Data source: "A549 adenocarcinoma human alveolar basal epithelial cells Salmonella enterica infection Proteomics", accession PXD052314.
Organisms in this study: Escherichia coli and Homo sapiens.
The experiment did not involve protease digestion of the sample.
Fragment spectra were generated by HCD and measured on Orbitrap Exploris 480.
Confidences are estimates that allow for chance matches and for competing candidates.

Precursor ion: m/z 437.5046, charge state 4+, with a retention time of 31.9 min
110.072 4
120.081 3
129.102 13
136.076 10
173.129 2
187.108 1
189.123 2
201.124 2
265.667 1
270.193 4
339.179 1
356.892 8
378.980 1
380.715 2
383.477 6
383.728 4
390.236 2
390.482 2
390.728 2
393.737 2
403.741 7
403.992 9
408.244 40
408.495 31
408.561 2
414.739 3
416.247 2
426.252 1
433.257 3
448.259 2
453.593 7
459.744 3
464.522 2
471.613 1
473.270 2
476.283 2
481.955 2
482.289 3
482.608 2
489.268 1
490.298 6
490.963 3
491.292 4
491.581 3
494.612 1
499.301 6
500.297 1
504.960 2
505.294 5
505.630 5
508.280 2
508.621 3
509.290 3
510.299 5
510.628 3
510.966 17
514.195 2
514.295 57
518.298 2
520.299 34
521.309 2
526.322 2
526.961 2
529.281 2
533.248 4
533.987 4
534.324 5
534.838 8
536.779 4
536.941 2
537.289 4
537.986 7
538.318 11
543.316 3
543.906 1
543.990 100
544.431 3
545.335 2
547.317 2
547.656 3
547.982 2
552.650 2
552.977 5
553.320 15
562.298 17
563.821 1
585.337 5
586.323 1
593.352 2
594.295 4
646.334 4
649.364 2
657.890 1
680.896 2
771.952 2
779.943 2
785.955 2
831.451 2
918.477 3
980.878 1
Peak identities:
y2: 189.123
y5: 545.335
y10^2+: 593.352
b2: 270.193
b3: 433.257
b4: 562.298
b6^2+: 416.247
b7^2+: 473.270
b10^3+: 453.593
b11^3+: 491.292
b12^2+: 779.943
b12^3+: 520.299
b13^3+: 553.320
y11-NH3^2+: 649.364
imm(Y): 136.076
Assignment: RIYELRNKERISVA
Confidence in the match: very strong, 99%
Chemical formula: C76H131N25O22
Calculated mass: 1745.9901 Da
Bond coverage: 10 of 13
Protein match: Proteasome subunit beta type-5 (PSMB5, P28074)
Position in protein: 123-136
Species: Homo sapiens
Another precursor seems to contribute: TQKTVDGPSGKLWRDG (4+), giving y4 533.248, y5 646.334, y7 831.451, y8 918.477